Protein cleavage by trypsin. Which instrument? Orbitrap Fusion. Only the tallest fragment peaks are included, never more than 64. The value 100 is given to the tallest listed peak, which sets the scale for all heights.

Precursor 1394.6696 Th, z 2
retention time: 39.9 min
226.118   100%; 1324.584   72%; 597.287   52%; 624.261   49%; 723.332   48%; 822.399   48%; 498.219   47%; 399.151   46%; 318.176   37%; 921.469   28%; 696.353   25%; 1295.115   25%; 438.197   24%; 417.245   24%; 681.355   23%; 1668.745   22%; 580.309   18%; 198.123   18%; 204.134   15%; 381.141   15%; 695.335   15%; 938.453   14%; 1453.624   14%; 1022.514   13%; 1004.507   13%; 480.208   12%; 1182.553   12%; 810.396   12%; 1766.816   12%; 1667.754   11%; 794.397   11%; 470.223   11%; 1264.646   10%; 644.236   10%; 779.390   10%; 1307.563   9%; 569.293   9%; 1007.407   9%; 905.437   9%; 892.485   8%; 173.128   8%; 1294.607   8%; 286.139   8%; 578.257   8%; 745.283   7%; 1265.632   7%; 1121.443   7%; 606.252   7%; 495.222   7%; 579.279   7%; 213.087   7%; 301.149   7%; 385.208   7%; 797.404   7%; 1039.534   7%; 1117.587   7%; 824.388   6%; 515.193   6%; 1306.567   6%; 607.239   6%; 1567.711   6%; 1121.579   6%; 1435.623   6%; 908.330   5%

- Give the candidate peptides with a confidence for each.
  SIPQPDGEVVVTLEPC(cam)EGAETYVNGK (0.99)

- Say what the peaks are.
  173.13	a2
204.13	y2
286.14	int GEV
301.15	y3-NH3
318.18	y3
385.21	int GEVV
399.15	int PDGE
417.25	y4
438.20	int PQPD
495.22	int PQPDG
498.22	int PDGEV
515.19	int PC(cam)EGA
580.31	y5
597.29	int PDGEVV
624.26	int PQPDGE
644.24	int PC(cam)EGAE
681.36	y6
695.34	b7
810.40	y7
905.44	b9-H2O
938.45	y9
1004.51	b10-H2O
1022.51	b10
1121.58	b11
1294.61	y24++
1306.57	y12-H2O
1307.56	y12-NH3
1324.58	y12
1435.62	y13-H2O
1453.62	y13
1667.75	y15
1668.75	y15 iso1
1766.82	y16

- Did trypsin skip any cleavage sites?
  No.